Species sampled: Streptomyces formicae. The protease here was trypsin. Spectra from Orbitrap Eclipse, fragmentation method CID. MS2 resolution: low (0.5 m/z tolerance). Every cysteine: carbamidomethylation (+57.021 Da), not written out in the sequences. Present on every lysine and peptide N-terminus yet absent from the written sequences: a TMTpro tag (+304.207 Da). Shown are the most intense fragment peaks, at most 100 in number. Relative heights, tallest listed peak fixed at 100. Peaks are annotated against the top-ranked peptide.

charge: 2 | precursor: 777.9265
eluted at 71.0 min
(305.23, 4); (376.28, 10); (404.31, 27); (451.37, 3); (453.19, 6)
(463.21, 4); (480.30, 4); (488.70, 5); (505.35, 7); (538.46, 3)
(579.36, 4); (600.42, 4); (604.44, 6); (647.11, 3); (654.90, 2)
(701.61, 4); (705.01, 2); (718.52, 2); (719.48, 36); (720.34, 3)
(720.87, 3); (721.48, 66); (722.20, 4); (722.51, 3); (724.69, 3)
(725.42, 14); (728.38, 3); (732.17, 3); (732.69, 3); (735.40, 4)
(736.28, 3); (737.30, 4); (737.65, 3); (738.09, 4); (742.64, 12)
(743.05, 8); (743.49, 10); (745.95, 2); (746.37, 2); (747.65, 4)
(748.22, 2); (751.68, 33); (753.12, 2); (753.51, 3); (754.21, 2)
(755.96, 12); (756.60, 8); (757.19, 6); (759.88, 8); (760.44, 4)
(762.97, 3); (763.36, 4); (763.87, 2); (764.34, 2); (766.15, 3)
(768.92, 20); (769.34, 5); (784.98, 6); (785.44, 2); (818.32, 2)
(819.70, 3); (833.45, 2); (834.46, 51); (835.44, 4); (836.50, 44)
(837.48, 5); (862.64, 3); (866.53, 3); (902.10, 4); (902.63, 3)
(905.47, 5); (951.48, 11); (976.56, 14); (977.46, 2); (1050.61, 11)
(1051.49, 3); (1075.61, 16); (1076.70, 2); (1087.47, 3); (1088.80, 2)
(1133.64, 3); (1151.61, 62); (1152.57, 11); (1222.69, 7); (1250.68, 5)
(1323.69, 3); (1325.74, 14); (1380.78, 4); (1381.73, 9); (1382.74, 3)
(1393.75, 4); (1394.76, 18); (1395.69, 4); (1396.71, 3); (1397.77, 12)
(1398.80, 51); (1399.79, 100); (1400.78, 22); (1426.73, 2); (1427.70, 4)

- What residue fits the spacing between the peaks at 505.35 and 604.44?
  Observed 99.09, residue mass 99.07, matched to valine (V).

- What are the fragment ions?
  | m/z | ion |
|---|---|
| 480.30 | y4 |
| 579.36 | y5 |
| 721.48 | y7 |
| 836.50 | y8 |
| 951.48 | y9 |
| 1050.61 | y10 |
| 1151.61 | y11 |
| 404.31 | b1 |
| 505.35 | b2 |
| 604.44 | b3 |
| 719.48 | b4 |
| 834.46 | b5 |
| 905.47 | b6 |
| 976.56 | b7 |
| 1075.61 | b8 |
| 1222.69 | b9 |
| 1323.69 | b10 |
| 1380.78 | b11 |
| 1133.64 | y11-H2O |
| 376.28 | a1 |
| 768.92 | precursor-H2O²⁺ |
| 720.34 | b4+i |
| 835.44 | b5+i |
| 837.48 | y8+i |
| 977.46 | b7+i |
| 1051.49 | y10+i |
| 1076.70 | b8+i |
| 1152.57 | y11+i |

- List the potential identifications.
    VTVDDAAVFTGR [99%]

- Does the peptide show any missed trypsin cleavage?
  Zero missed sites.

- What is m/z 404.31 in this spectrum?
  The peak at m/z 404.31 comes from b1, that is, the first residue (V), charge 1+.

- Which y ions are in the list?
  y4, y5, y7, y8, y9, y10 and y11.

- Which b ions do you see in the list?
  b1, b2, b3, b4, b5, b6, b7, b8, b9, b10 and b11.